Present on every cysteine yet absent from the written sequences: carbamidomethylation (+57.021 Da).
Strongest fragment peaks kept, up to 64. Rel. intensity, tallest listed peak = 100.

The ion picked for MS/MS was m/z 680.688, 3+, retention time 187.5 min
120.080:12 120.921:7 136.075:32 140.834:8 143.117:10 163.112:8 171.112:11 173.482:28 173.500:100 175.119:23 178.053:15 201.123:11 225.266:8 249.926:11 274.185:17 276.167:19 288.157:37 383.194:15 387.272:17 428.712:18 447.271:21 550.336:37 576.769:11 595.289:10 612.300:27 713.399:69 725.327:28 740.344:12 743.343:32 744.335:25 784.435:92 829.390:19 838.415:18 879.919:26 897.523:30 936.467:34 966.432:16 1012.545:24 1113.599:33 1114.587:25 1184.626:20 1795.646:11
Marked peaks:
ion	m/z
y1	175.119
y2	274.185
y3	387.272
y4	550.336
y5	713.399
y6	784.435
y7	897.523
y8	1012.545
y9	1113.599
y10	1184.626
b6	612.300
b7	743.343
b4-NH3	383.194
b7-H2O	725.327
b8-H2O	838.415
int. LS	201.123
Imm-Y	136.075
Assignment: QALSPDMLATDLAYYLVR (prob. 0.99)
Theoretical neutral mass: 2039.0398 Da | Explained intensity: 51% | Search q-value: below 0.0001 | Protein: Argininosuccinate lyase (Asl, Q91YI0) | Protein positions: 362-379 | Measured neutral mass: 2039.042 Da | Residues whose order the peaks leave open: Q1-D6

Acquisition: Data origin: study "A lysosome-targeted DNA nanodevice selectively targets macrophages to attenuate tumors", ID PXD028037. The sample comes from Mus musculus. Digestion protease: trypsin. Instrument: Orbitrap Fusion Lumos; fragmentation: HCD.